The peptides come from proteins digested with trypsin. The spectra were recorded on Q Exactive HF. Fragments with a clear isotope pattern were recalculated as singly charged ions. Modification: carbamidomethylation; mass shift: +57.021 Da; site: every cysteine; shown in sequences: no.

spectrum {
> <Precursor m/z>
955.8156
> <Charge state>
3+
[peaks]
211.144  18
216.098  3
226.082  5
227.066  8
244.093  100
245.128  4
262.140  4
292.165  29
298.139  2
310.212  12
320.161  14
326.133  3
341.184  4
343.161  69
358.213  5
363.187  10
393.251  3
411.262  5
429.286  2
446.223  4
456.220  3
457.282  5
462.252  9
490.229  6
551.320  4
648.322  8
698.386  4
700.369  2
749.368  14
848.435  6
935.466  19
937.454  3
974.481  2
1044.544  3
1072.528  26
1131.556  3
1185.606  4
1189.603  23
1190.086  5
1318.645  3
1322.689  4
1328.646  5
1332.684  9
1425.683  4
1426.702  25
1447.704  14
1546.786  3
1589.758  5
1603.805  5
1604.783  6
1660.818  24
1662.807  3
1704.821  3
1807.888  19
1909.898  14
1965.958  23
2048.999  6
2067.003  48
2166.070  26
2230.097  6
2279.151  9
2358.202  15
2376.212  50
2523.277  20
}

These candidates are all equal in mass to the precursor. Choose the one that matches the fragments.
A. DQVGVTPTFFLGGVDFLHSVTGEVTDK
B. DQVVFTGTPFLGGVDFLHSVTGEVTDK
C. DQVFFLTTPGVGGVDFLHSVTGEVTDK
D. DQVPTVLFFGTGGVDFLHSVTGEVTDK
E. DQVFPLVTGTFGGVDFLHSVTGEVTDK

E fits best. b and y ions matched to peaks: 17 for A, 17 for B, 19 for C, 18 for D and 25 for E.

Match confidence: confident, 99%
Annotation: {"262.140": "y2 +DK", "363.187": "y3 +T", "462.252": "y4 +V", "648.322": "y6 +GE", "749.368": "y7 +T", "848.435": "y8 +V", "935.466": "y9 +S", "1072.528": "y10 +H", "1185.606": "y11 +L", "1332.684": "y12 +F", "1447.704": "y13 +D", "1546.786": "y14 +V", "1603.805": "y15 +G", "1660.818": "y16 +G", "1807.888": "y17 +F", "1965.958": "y19 +GT", "2067.003": "y20 +T", "2166.070": "y21 +V", "2279.151": "y22 +L", "2376.212": "y23 +P", "2523.277": "y24 +F", "244.093": "b2 +DQ", "343.161": "b3 +V", "490.229": "b4 +F", "700.369": "b6 +PL", "974.481": "y19-H2O^2+", "2048.999": "y20-H2O", "2358.202": "y23-H2O", "226.082": "b2-H2O", "227.066": "b2-NH3", "326.133": "b3-NH3", "1662.807": "b16-H2O", "216.098": "a2", "211.144": "int. PL", "245.128": "int. FP", "310.212": "int. PLV", "358.213": "int. FPL", "411.262": "int. PLVT", "457.282": "int. VFPL"}